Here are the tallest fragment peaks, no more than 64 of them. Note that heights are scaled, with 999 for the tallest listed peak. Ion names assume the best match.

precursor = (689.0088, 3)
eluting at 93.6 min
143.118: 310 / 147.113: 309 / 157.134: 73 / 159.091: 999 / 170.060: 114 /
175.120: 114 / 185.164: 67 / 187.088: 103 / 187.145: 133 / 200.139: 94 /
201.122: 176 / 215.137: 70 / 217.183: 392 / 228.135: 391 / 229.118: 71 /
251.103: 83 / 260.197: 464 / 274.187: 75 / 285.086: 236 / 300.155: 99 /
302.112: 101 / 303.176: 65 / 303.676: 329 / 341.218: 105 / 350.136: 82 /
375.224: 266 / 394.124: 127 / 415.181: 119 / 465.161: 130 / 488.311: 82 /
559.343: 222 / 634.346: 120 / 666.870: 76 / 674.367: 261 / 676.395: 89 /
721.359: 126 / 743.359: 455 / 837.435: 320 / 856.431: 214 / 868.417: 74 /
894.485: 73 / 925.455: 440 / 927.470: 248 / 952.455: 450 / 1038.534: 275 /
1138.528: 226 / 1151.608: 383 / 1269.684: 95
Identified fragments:
ion	m/z
y1	147.113
y2	260.197
y3	375.224
y4	488.311
y5	559.343
y6	674.367
y7	837.435
y8	952.455
y9	1138.528
b2	200.139
b7	743.359
b8	856.431
b9	927.470
int. LD-CO	201.122
int. LD	229.118
int. DLA	300.155
int. WD	302.112
int. YDA	350.136
int. DYD	394.124
int. DDLA	415.181
int. DYDA	465.161
imm. W	159.091
Proposed sequence: AKAELDDLAWDYDAIDIK
Probability: 99%
Also possible: nothing close
Mods: none | Monoisotopic mass: 2064.0052 Da | Error: -0.3 ppm | Intensity explained: 56% | Bond coverage: 12 of 17 | Source protein: Arsenate reductase family protein (IGS65_000510, A0AAX1K2Y7) | Protein's organism: Streptococcus mutans | Residues the ladder does not order: A1-K2, A3-D7
Probably mixed in: VQLIGFGNFEVR (2+, m/z 689.88): y1 175.120, b2 228.135, y2 274.187, b3 341.218, y6 721.359, y8 925.455, y9 1038.534

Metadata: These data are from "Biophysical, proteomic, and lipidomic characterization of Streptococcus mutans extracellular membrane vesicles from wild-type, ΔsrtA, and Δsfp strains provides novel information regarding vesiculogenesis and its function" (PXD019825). Sample source (organism): Streptococcus mutans serotype C. Experimental condition: material: cytoplasmic membrane; medium: Terleckyj defined medium; genotype: wild type. Proteolytic enzyme: trypsin. The instrument in this experiment was Q Exactive HF.